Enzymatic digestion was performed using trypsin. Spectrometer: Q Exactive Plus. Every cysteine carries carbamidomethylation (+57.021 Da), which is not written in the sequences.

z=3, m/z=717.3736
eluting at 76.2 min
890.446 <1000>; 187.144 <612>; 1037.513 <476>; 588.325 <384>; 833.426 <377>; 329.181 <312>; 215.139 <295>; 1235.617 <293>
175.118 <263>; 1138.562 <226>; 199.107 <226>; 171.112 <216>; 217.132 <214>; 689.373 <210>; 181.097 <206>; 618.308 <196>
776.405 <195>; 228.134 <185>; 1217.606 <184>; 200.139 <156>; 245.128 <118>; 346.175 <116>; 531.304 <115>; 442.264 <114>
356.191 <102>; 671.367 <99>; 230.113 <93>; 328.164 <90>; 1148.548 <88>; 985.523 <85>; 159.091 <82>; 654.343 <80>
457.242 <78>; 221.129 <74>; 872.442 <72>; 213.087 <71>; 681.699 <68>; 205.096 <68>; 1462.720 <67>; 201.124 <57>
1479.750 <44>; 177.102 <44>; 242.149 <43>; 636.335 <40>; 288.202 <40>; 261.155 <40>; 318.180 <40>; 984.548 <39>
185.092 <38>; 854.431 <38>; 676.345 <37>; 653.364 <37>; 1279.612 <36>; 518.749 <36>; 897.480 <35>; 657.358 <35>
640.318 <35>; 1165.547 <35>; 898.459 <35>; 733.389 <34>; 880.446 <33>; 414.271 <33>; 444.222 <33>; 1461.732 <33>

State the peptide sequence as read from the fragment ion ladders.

Converting the precursor at m/z 717.3736 (3+) to neutral mass gives 2149.099 Da.

Here is the y series, read from the C-terminus and starting from water plus a proton (19.018):
y1 175.118: +156.100 = R
y2 288.202: +113.084 = L/I
y4 531.304: +243.102 = tentatively D + K, or D + Q, or E + N, or G + W, order unknown
y5 588.325: +57.021 = G
y6 689.373: +101.048 = T
y7 776.405: +87.032 = S
y8 833.426: +57.021 = G
y9 890.446: +57.020 = G
y10 1037.513: +147.067 = F
y11 1138.562: +101.049 = T
y12 1235.617: +97.055 = P
y14 1479.750: +244.133 = tentatively F + P, or L/I + M, order unknown
Spacing between the final y ion and MH+: 670.36 = an unread stretch

b-ion ladder, read starting at the N-terminus, from a single proton (1.007):
b2 215.139: +214.132 = tentatively L/I + T, order unknown
b3 329.181: +114.042 = N
b4 442.264: +113.083 = L/I
b6 671.367: +229.103 = tentatively Q + T, order unknown
b ion 1461.732: +790.365 = an unread stretch

The steps fix [gap 214.132]NL[gap 229.103][gap 244.133]PTFGGSTG[gap 243.102]LR, where a mass stands for residues that they leave open. L is written for L/I.

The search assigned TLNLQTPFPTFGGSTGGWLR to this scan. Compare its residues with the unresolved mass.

TL weighs 214.132, for the gap of 214.132.
QT weighs 229.106, for the gap of 229.103.
PF weighs 244.121, for the gap of 244.133.
GW weighs 243.101, for the gap of 243.102.
Peptide mass: 2149.096 Da (calculated).

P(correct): 99%
Assignments: 159.091 (imm(W)), 171.112 (internal TP-CO), 175.118 (y1), 177.102 (internal FG-CO), 181.097 (internal TP-H2O), 187.144 (a2), 199.107 (internal TP), 200.139 (internal LN-CO), 205.096 (internal FG), 215.139 (b2), 217.132 (internal PF-CO), 228.134 (internal LN), 230.113 (internal QT), 242.149 (internal LQ), 245.128 (internal PF), 288.202 (y2), 328.164 (internal TPF-H2O), 329.181 (b3), 346.175 (internal TPF), 356.191 (internal NLQ), 414.271 (a4), 442.264 (b4), 457.242 (internal NLQT), 531.304 (y4), 588.325 (y5), 618.308 (y12++), 653.364 (b6-H2O), 654.343 (b6-NH3), 671.367 (b6), 689.373 (y6), 776.405 (y7), 833.426 (y8), 872.442 (y9-H2O), 890.446 (y9), 897.480 (b8-H2O), 898.459 (b8-NH3), 1037.513 (y10), 1138.562 (y11), 1217.606 (y12-H2O), 1235.617 (y12), 1461.732 (b14), 1462.720 (y14-NH3), 1479.750 (y14)